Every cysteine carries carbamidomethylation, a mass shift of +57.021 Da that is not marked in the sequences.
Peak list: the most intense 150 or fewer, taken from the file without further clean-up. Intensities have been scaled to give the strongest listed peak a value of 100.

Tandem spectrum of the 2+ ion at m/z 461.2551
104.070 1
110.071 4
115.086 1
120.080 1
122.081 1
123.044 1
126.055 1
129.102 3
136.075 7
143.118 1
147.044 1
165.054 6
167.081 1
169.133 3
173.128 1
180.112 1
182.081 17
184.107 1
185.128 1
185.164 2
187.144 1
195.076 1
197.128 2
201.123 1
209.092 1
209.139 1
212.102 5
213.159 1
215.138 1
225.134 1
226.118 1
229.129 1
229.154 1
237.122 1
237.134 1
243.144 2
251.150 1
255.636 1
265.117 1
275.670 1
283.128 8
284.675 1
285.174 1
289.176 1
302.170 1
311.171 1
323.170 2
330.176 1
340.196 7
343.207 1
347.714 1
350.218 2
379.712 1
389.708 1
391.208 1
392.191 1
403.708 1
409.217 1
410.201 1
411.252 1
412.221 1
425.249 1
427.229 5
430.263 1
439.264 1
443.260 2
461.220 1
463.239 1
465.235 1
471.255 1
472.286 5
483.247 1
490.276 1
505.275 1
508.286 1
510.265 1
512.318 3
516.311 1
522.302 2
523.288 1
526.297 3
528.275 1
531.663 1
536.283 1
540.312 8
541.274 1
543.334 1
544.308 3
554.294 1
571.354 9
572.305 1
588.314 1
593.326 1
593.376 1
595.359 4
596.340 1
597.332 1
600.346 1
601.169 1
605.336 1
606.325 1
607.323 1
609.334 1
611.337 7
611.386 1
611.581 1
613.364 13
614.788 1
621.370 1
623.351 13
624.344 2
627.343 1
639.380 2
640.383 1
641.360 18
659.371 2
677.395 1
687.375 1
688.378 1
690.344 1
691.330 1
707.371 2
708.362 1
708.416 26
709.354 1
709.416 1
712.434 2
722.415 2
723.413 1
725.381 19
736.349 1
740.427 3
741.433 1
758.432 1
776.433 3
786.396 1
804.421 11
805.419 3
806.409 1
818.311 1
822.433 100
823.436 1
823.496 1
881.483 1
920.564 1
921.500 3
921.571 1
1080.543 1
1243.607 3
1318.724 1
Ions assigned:
mz,ion
182.081,y1 +Y
283.128,y2 +T
483.247,y4 +SL
611.337,y5 +K
725.381,y6 +N
822.433,y7 +P
197.128,b2 +VP
311.171,b3 +N
439.264,b4 +K
526.297,b5 +S
639.380,b6 +L
740.427,b7 +T
265.117,y2-H2O
465.235,y4-H2O
593.326,y5-H2O
707.371,y6-H2O
804.421,y7-H2O
508.286,b5-H2O
621.370,b6-H2O
722.415,b7-H2O
169.133,a2
611.386,a6
712.434,a7
921.500,precursor
173.128,internal SL-CO
184.107,internal PN-CO
187.144,internal LT-CO
201.123,internal SL
212.102,internal PN
215.138,internal LT
243.144,internal NK
302.170,internal SLT
330.176,internal NKS
340.196,internal PNK
427.229,internal PNKS
430.263,internal KSLT
443.260,internal NKSL
540.312,internal PNKSL
641.360,internal PNKSLT
136.075,imm. Y
640.383,b6 iso1
723.413,b7-H2O iso1
741.433,b7 iso1
805.419,y7-H2O iso1
823.436,y7 iso1
Putative peptide: VPNKSLTY, probability 0.99
Modified residues: none; Monoisotopic mass: 920.4967 Da; Precursor error: -1.2 ppm; Share of listed intensity explained: 62%; Precursor neutral mass: 920.496 Da; Order taken from the database: none

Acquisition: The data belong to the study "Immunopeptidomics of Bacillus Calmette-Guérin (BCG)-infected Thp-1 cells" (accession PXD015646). Recorded for this sample: organism: Homo sapiens infected with Mycobacterium bovis BCG; strain: THP-1; material: macrophage-like cells (PMA-differentiated); treatment: infection with BCG-GFP; extract: HLA class I-bound peptides (W6/32 immunoprecipitation); fraction: pooled odd HPLC fractions. Undigested sample; no protease applied. The instrument used was Orbitrap Fusion Lumos.